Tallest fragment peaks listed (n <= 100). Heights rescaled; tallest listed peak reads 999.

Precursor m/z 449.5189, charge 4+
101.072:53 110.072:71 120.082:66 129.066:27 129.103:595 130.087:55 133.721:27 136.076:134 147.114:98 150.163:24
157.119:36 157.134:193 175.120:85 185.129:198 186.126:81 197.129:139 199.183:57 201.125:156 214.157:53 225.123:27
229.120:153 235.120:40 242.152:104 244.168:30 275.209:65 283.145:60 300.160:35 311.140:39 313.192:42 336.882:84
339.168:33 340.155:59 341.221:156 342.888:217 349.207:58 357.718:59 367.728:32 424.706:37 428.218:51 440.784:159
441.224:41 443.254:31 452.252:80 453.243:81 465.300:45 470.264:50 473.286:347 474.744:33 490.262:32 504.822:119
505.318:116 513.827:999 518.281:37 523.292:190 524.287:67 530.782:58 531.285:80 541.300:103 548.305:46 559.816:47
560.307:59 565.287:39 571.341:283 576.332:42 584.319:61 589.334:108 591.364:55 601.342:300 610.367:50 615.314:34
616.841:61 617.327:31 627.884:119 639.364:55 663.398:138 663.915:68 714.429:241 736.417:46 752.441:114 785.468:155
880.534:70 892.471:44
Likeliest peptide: QIDLAIDPGRAEKIKK
Confidence: 0.99
Formula: C79H139N23O24
Monoisotopic mass: 1794.0363 Da
Cleavages seen: 8 of 15
Source protein: Phosphomethylpyrimidine synthase (DEACI_0774, A0A8S0WLQ3)
Order not shown by the fragments: Q1-I2, D3-L4, G9-I14
Marked peaks: 147.114 y1, 275.209 y2, 465.300 y8++, 513.827 y9++, 342.888 y9+++, 571.341 y10++, 627.884 y11++, 663.398 y12++, 242.152 b2, 470.264 b4, 541.300 b5, 129.103 y1-H2O, 130.087 y1-NH3, 504.822 y9-H2O++, 505.318 y9-NH3++, 225.123 b2-NH3, 339.168 b3-H2O, 340.155 b3-NH3, 452.252 b4-H2O, 453.243 b4-NH3, 523.292 b5-H2O, 531.285 b10-H2O++, 101.072 a1, 214.157 a2, 639.364 internal PGRAEK

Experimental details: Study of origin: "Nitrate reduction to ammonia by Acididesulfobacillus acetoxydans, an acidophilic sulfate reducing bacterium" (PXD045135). The sample comes from Acididesulfobacillus acetoxydans. Sample details: strain: DSM 29876; material: cells; medium: anoxic basal medium with glycerol and yeast extract; time: mid-exponential phase; treatment: sulfate as electron acceptor (20 mM sulfate). Digestion was done with trypsin. Setup: Orbitrap Exploris 480, HCD.